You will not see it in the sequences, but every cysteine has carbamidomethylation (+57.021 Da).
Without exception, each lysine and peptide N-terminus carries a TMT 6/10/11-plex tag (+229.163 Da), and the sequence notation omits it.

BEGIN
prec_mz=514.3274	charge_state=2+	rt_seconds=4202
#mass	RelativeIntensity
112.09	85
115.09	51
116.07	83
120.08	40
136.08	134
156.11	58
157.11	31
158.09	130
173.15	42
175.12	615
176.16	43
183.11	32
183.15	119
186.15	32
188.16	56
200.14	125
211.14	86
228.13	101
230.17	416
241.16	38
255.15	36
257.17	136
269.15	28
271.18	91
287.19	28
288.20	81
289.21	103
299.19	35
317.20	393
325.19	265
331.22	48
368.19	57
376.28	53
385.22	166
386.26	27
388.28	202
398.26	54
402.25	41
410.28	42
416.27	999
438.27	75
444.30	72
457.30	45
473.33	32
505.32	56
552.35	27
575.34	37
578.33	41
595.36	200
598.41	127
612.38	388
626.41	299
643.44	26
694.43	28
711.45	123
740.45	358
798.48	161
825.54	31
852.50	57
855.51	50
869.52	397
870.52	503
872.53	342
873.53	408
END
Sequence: SVPINLR 98%
PTMs: only the fixed ones
Elemental formula: C43[13C]4H83N12[15N]O12
Theoretical neutral mass: 1026.6389 Da
Bond coverage: 5 of 6
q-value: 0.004
Taxon: Saccharomyces cerevisiae
Labelled peaks: 112.09 immonium R-NH3, 157.11 y(1)-H2O, 158.09 y(1)-NH3, 175.12 y(1), 183.15 int(PI-CO), 200.14 int(IN-CO), 211.14 int(PI), 228.13 int(IN), 230.17 intact tag, 271.18 y(2)-NH3, 288.20 y(2), 289.21 a(1), 317.20 b(1), 325.19 int(PIN), 385.22 y(3)-NH3, 388.28 a(2), 398.26 b(2)-H2O, 402.25 y(3), 416.27 b(2), 438.27 int(PINL), 505.32 parent-H2O^2+, 595.36 y(5)-NH3, 598.41 a(4), 612.38 y(5), 626.41 b(4), 694.43 y(6)-NH3, 711.45 y(6), 740.45 b(5)

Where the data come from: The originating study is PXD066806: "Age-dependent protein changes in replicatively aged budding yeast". Material from Saccharomyces cerevisiae was analysed. Sample conditions: strain: BY4743 (diploid); material: isolated nuclei. Proteins were proteolysed with trypsin. Instrument used: Q Exactive.